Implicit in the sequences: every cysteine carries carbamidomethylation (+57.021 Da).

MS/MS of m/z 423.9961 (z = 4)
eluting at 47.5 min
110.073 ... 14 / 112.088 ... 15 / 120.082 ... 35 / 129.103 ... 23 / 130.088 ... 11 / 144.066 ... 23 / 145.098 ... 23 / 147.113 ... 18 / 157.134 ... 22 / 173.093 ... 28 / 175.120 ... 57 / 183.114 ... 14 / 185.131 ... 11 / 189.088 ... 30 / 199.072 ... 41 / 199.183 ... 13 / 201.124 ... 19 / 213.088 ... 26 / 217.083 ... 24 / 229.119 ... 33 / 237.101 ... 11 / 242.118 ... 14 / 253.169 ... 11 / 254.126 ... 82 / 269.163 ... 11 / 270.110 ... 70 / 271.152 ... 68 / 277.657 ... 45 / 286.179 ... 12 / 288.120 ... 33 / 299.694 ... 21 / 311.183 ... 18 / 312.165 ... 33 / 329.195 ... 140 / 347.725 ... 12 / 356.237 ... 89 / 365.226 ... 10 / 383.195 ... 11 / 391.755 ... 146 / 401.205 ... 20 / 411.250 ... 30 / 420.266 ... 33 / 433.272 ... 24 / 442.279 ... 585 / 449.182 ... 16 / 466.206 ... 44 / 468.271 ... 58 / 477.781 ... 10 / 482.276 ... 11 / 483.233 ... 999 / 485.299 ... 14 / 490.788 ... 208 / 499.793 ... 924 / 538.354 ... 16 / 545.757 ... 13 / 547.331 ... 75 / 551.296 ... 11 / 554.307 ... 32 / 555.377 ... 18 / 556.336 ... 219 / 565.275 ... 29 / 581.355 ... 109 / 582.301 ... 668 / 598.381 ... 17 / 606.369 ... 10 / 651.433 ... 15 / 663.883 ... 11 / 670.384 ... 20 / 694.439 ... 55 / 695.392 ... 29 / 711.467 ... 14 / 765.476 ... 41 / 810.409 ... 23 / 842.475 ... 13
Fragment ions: 175.120 = y(1) +R, 329.195 = y(3) +PG, 485.299 = y(4) +R, 598.381 = y(5) +L, 299.694 = y(5)(2+), 711.467 = y(6) +L, 356.237 = y(6)(2+), 391.755 = y(7)(2+) +A, 442.279 = y(8)(2+) +T, 499.793 = y(9)(2+) +D, 556.336 = y(10)(2+) +L, 271.152 = b(2) +NR, 483.233 = b(4) +PD, 242.118 = b(4)(2+), 582.301 = b(5) +V, 695.392 = b(6) +L, 810.409 = b(7) +D, 311.183 = y(3)-H2O, 312.165 = y(3)-NH3, 468.271 = y(4)-NH3, 581.355 = y(5)-NH3, 694.439 = y(6)-NH3, 347.725 = y(6)-NH3(2+), 765.476 = y(7)-NH3, 433.272 = y(8)-H2O(2+), 490.788 = y(9)-H2O(2+), 547.331 = y(10)-H2O(2+), 254.126 = b(2)-NH3, 466.206 = b(4)-NH3, 565.275 = b(5)-NH3, 554.307 = a(5), 145.098 = int TA-CO, 157.134 = int AL-CO, 173.093 = int TA, 185.131 = int AL, 189.088 = int DT-CO, 199.072 = int DT-H2O, 201.124 = int LD-CO, 213.088 = int PD, 217.083 = int DT, 229.119 = int LD, 270.110 = int DTA-H2O, 286.179 = int TAL, 288.120 = int DTA, 401.205 = int LDTA, 112.088 = imm. R-NH3
ID: NRPDVLDTALLRPGR
How sure: confident
Mods: none
Molecular formula: C72H125N25O22
Calculated monoisotopic mass: 1691.9431 Da
Precursor error: +7.2 ppm
Share of listed intensity explained: 92%
Backbone bonds with an ion: 11 of 14
Organism: Homo sapiens
Measured neutral mass: 1691.955 Da
Residues the ladder does not order: N1-R2, P3-D4, P13-G14

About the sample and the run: Sample species: Homo sapiens. Fragmentation method: HCD.